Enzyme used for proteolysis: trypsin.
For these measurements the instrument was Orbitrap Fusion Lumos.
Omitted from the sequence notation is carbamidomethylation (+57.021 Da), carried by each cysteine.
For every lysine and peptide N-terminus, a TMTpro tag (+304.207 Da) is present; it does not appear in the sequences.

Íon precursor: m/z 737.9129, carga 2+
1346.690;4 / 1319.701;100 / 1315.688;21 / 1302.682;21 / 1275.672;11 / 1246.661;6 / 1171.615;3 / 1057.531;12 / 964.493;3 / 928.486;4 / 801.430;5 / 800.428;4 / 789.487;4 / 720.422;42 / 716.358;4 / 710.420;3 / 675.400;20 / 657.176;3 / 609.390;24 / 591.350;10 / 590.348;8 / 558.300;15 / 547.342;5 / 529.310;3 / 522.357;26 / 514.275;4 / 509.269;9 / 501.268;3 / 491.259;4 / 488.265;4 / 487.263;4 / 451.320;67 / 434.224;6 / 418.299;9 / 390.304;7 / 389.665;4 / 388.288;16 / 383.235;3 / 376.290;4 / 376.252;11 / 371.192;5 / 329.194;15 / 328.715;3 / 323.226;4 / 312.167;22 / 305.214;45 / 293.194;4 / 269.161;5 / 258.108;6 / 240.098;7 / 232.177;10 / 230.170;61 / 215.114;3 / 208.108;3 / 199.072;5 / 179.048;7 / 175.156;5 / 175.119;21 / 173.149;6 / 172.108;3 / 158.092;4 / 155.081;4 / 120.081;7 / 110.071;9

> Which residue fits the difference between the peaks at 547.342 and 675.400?
A gap of 128.058 fits glutamine (Q), residue mass 128.059.

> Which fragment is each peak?
| m/z | ion |
|---|---|
| 175.12 | y1+ |
| 329.19 | y3+ |
| 487.26 | y5+ |
| 558.30 | y6+ |
| 800.43 | y8+ |
| 928.49 | y9+ |
| 1057.53 | y10+ |
| 418.30 | b1+ |
| 547.34 | b2+ |
| 675.40 | b3+ |
| 158.09 | y1-NH3+ |
| 215.11 | y2-NH3+ |
| 312.17 | y3-NH3+ |
| 390.30 | a1+ |
| 305.21 | cleaved tag |

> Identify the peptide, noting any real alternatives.
1. IEQIEAGTPGR - confident, 99%